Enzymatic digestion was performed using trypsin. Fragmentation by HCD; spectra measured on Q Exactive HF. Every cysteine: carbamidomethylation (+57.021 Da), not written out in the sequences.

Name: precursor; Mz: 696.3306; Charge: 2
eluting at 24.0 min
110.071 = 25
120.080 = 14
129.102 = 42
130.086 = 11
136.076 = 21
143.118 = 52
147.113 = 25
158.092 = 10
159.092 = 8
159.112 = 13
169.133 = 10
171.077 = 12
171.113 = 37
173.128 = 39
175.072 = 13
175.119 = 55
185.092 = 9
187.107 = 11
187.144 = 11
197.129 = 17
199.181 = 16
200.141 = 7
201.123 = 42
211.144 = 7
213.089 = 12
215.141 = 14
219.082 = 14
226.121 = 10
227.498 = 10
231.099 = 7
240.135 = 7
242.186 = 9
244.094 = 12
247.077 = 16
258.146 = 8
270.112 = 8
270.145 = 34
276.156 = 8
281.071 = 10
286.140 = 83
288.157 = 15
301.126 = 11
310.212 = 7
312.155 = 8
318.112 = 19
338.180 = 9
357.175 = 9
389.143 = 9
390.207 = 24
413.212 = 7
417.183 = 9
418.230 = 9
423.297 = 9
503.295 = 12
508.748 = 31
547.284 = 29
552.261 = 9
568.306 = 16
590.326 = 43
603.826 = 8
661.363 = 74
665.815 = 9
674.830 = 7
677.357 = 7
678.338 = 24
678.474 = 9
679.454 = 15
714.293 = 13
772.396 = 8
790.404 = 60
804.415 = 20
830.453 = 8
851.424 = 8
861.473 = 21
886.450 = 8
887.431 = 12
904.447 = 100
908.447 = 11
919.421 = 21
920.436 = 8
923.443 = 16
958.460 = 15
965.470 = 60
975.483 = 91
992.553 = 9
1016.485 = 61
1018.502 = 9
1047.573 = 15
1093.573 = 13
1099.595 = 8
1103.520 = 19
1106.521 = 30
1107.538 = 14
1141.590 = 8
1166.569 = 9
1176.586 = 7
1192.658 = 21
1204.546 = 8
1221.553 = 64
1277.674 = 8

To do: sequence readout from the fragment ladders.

The precursor sits at m/z 696.3306 with charge 2+, so the neutral mass is 1390.647 Da.

y ions read from the C-terminal end; the starting point is water plus a proton (19.018):
y1 175.119: +156.101 = R
y(n) 390.207: +215.088 = a gap that may be N + T, or Q + S (this step gives no order)
y(n) 503.295: +113.088 = L/I
y(n) 590.326: +87.031 = S
y(n) 661.363: +71.037 = A
y(n) 790.404: +129.041 = E
y(n) 904.447: +114.043 = N
y(n) 975.483: +71.036 = A
y(n) 1106.521: +131.038 = M
y(n) 1221.553: +115.032 = D
What remains between the final y ion and the whole peptide (MH+)? 170.10 = a gap that may be A + V, or G + L/I (this step gives no order)

b series read N-terminus first; origin at a proton (1.007):
b2 171.113: +170.106 = a gap that may be A + V, or G + L/I (this step gives no order)
b3 286.140: +115.027 = D
b4 417.183: +131.043 = M

These steps get as far as [170.106]DMANEASL[215.088]R, leaving the gaps open. I and L are not distinguished.

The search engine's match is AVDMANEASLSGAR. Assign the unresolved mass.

AV accounts for the 170.106 gap (calc. 170.106).
SGA accounts for the 215.088 gap (calc. 215.091).
Its calculated mass is 1390.651 Da, and the precursor gives 1390.647.

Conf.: 99%
Peak assignments:
y9: 904.45
y10: 975.48
b3: 286.14
y7: 661.36
y12: 1221.55
y8: 790.40
y1: 175.12
a2: 143.12
y6: 590.33
int(SL): 201.12
int(SL-CO): 173.13
b2: 171.11
int(SLS-H2O): 270.15
y11: 1106.52
y4: 390.21
int(DMA): 318.11
y10-NH3: 958.46
int(SLS): 288.16
int(NE): 244.09
y5: 503.30
y1-NH3: 158.09
b4: 417.18
a3: 258.15
y8-H2O: 772.40